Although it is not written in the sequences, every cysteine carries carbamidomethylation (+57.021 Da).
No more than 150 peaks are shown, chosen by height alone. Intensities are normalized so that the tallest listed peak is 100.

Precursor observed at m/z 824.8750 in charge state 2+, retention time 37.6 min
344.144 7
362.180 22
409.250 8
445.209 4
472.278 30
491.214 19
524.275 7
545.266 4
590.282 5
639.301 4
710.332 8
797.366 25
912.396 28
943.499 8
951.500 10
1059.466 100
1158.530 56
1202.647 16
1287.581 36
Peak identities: 409.250 y3 +YVK | 524.275 y4 +D | 639.301 y5 +D | 710.332 y6 +A | 797.366 y7 +S | 912.396 y8 +D | 1059.466 y9 +F | 1158.530 y10 +V | 1287.581 y11 +E | 491.214 b4 | 590.282 b5 +V | 344.144 int DVE
Candidates:
1. FDVEVFDSADDYVK | 0.99
Mass error: +3.0 ppm | Neutral mass: 1647.735 Da | Order taken from the database: F1-V3, Y12-K14

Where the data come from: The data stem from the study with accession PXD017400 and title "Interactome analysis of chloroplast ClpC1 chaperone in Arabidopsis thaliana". Taxonomy: Arabidopsis thaliana. The protease here was trypsin. What were the spectra measured on? Q Exactive.